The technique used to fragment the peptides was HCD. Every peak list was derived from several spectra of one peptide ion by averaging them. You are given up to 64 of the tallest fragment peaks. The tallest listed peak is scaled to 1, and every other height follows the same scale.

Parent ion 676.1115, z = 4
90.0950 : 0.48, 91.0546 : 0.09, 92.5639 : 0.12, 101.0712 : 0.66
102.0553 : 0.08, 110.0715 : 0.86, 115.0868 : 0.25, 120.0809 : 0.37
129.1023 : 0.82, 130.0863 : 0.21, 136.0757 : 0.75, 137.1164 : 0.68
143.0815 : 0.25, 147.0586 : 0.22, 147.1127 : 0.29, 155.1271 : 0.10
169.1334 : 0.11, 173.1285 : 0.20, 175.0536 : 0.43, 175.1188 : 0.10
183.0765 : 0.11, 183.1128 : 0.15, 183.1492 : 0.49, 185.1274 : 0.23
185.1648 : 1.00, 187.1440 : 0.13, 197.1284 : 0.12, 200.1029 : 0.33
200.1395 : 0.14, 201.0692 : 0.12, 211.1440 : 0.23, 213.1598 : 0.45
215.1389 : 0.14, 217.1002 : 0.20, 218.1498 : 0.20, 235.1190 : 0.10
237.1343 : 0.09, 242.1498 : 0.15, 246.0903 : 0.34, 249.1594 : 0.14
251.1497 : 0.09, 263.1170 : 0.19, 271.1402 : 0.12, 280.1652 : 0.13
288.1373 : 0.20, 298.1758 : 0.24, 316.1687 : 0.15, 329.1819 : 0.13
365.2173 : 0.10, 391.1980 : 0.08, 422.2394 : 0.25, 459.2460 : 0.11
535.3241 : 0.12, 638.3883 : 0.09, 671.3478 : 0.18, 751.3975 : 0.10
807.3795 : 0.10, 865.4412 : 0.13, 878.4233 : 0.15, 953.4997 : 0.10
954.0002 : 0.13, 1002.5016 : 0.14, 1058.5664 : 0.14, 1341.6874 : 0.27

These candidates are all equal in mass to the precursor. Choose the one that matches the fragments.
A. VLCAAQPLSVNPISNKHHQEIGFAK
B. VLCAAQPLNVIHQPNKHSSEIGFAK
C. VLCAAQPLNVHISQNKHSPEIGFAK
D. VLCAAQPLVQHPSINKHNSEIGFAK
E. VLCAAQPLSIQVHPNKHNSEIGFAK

Option E: VLCAAQPLSIQVHPNKHNSEIGFAK.

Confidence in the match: 99%
Fragment annotation: {"147.1127": "y1", "218.1498": "y2", "365.2173": "y3", "183.1128": "y3++", "422.2394": "y4", "535.3241": "y5", "751.3975": "y7", "865.4412": "y8", "1002.5016": "y9", "1341.6874": "y12", "671.3478": "y12++", "953.4997": "y17++", "1058.5664": "y19++", "213.1598": "b2", "316.1687": "b3", "129.1023": "y1-H2O", "130.0863": "y1-NH3", "200.1395": "y2-H2O", "185.1648": "a2", "246.0903": "int CAA", "271.1402": "int AAQ", "280.1652": "int PLS-H2O", "288.1373": "int LCA", "298.1758": "int PLS", "329.1819": "int SIQ", "638.3883": "int PLSIQV", "101.0712": "imm. Q", "102.0553": "imm. E", "110.0715": "imm. H", "120.0809": "imm. F", "954.0002": "y17++ isotope"}